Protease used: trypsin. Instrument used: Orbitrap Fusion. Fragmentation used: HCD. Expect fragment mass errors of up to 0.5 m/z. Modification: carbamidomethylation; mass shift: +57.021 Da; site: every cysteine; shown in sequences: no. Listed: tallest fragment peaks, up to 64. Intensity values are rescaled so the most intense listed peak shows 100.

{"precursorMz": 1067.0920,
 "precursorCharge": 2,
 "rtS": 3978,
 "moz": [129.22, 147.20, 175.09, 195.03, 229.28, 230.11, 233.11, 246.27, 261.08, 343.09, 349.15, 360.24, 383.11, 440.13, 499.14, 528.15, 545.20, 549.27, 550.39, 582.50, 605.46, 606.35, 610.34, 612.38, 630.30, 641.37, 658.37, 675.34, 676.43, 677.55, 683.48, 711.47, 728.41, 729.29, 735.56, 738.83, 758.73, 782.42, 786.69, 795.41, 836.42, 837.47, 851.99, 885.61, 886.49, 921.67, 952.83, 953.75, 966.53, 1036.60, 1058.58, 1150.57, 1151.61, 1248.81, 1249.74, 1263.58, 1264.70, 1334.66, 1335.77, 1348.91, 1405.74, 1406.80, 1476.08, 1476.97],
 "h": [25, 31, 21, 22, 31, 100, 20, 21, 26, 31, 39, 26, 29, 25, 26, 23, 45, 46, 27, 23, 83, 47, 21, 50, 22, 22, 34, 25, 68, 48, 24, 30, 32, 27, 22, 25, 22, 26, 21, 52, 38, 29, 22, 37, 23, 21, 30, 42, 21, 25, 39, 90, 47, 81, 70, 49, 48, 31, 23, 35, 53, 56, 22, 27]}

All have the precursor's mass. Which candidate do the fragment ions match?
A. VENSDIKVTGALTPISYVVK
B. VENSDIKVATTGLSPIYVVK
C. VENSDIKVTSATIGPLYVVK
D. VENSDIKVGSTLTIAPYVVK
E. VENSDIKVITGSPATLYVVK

Answer: D
Matched b and y fragment ions: 13 for A, 13 for B, 13 for C, 16 for D and 14 for E.

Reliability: almost certain
Assignments: 147.20 = y1; 246.27 = y2; 605.46 = y5; 676.43 = y6; 1248.81 = y12; 1476.08 = y14; 738.83 = y14^2; 229.28 = b2; 343.09 = b3; 545.20 = b5; 658.37 = b6; 885.61 = b8; 129.22 = y1-H2O; 528.15 = b5-NH3; 641.37 = b6-NH3; 630.30 = a6; 886.49 = b8+i; 1249.74 = y12+i